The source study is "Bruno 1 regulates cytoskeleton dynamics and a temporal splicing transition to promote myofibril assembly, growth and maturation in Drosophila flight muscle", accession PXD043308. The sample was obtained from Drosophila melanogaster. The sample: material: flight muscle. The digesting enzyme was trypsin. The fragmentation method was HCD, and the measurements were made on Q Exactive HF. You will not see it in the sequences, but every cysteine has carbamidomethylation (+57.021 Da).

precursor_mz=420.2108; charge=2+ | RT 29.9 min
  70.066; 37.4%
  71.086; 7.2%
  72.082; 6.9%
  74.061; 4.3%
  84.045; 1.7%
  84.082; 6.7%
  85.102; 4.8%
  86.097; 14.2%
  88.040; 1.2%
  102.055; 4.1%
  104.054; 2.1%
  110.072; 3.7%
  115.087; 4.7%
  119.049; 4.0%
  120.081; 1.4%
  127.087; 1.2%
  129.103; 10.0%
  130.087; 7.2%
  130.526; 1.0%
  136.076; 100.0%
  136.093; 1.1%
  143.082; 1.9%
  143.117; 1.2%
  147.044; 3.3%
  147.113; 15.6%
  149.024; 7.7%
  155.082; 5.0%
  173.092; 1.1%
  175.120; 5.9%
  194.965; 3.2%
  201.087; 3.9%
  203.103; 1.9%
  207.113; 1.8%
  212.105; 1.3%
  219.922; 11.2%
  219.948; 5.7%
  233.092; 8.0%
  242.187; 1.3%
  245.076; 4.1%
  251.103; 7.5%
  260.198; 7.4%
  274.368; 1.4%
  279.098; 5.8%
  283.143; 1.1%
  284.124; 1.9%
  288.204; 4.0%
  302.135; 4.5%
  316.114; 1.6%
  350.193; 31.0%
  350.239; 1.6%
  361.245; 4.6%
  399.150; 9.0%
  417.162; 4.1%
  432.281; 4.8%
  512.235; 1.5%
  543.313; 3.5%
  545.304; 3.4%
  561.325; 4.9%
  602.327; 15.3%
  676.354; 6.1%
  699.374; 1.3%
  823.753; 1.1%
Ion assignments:
  147.113 y(1) +K
  260.198 y(2) +I
  361.245 y(3) +T
  432.281 y(4) +A
  561.325 y(5) +E
  676.354 y(6) +D
  279.098 b(2) +YD
  129.103 y(1)-H2O
  130.087 y(1)-NH3
  242.187 y(2)-H2O
  543.313 y(5)-H2O
  251.103 a(2)
  155.082 int. AT-H2O
  173.092 int. AT
  201.087 int. EA
  245.076 int. DE
  284.124 int. EAT-H2O
  302.135 int. EAT
  316.114 int. DEA
  417.162 int. DEAT
  74.061 immonium T
  84.045 immonium E-H2O
  84.082 immonium K-NH3
  86.097 immonium L/I
  88.040 immonium D
  102.055 immonium E
  136.076 immonium Y
Hits:
1) YDEATIK (0.99)
Modified residues: none; Calculated mass: 838.4072 Da; Backbone bonds with an ion: 6 of 6; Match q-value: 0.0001; Protein match: Uncharacterized protein, isoform A (Dmel\CG7646, Q9VW66); Protein's organism: Drosophila melanogaster